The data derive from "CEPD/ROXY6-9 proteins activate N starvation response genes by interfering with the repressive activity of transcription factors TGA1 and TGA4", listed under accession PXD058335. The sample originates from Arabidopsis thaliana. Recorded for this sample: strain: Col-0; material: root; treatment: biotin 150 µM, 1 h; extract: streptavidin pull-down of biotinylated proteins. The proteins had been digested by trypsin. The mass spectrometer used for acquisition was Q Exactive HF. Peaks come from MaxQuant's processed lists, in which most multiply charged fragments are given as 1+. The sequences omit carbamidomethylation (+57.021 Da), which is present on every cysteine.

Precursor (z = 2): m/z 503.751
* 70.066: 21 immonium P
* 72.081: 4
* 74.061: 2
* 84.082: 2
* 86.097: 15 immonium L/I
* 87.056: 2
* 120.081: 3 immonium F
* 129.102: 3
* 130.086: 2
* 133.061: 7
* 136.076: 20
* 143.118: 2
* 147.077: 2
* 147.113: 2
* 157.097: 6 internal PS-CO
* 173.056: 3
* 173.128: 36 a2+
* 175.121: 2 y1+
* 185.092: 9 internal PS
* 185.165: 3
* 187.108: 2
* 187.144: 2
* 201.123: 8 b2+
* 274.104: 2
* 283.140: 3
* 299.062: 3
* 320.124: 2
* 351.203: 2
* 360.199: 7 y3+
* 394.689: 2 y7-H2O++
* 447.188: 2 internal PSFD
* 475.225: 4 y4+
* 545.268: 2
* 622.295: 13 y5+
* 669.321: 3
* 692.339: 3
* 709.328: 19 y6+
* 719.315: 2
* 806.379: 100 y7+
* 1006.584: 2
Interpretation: SLPSFDQGR
How sure: confident, 99%
Modifications: none | Calculated mass: 1005.4880 Da | Precursor neutral mass: 1005.487 Da | Order not fixed by the main ion series: S1-L2, Q7-G8